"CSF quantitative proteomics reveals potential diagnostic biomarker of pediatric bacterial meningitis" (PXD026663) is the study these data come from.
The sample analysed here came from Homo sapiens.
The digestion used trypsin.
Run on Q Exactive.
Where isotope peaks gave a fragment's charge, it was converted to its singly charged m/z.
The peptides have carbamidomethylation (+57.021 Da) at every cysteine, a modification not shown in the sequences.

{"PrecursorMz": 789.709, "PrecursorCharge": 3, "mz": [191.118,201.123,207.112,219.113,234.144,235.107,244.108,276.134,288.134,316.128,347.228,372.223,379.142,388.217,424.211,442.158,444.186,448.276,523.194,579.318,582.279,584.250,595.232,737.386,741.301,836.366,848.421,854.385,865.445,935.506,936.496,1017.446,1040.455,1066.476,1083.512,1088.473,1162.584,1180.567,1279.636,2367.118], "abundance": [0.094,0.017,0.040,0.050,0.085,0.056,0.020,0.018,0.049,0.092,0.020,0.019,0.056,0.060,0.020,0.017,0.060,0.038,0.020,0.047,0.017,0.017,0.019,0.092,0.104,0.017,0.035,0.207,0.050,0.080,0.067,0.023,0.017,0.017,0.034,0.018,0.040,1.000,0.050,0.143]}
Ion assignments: 234.144 y2 +SK, 347.228 y3 +L, 448.276 y4 +T, 579.318 y5 +M, 737.386 y7 +GT, 865.445 y8 +Q, 1083.512 y9 +W(+31.99), 1180.567 y10 +P, 1279.636 y11 +V, 219.113 b2 +AF, 379.142 b3 +C, 741.301 b6 +SFQ, 854.385 b7 +I, 1017.446 b8 +Y, 848.421 y8-NH3, 1066.476 y9-NH3, 595.232 b5-H2O, 836.366 b7-H2O, 191.118 a2, 2367.118 p, 201.123 LS internal, 207.112 SF-CO internal, 235.107 SF internal, 276.134 FQ internal, 288.134 PW(+31.99)-CO internal, 316.128 PW(+31.99) internal, 444.186 PW(+31.99)Q internal, 523.194 CSFQ internal
Match: AFCSFQIYAVPW(+31.99)QGTMTLSK
Estimated confidence: very likely
PTMs: dioxidation on W12
Chemical formula: C108H159N25O31S2
Explained intensity: 87%
Bond coverage: 14 of 19
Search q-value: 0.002
Organism: Homo sapiens
Precursor neutral mass: 2366.105 Da
Residues whose order the peaks leave open: A1-F2, S4-Q6, G14-T15, S19-K20